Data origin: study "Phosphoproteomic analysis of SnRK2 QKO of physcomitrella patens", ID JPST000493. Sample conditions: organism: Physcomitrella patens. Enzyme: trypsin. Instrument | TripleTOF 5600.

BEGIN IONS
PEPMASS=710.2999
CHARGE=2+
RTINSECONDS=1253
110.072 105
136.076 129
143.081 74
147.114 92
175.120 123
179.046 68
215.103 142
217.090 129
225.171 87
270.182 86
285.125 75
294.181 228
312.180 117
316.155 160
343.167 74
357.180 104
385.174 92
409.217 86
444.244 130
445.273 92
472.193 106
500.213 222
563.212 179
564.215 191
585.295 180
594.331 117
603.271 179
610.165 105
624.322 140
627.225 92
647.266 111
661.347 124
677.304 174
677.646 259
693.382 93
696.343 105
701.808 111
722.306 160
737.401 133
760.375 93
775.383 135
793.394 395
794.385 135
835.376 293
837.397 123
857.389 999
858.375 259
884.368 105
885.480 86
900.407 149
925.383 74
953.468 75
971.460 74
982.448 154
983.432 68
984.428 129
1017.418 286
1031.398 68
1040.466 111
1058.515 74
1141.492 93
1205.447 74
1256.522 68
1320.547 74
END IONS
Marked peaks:
147.11  y1
294.18  y2
857.39  y7
1017.42  y8
1320.55  y11
215.10  b2
316.16  b3
563.21  b5
793.39  y7-CH4SO
500.21  y8-H2O(2+)
1256.52  y11-CH4SO
385.17  b4-H2O
564.22  int(PGM[Oxidation]FD)
What it could be: {"VDTSC[Carbamidomethyl]PGM[Oxidation]FDFK": 0.99}
Modified residues: carbamidomethylation on C5 and oxidation on M8
Matched intensity: 34%
Observed mass: 1418.585 Da
Residues whose order the peaks leave open: P6-D10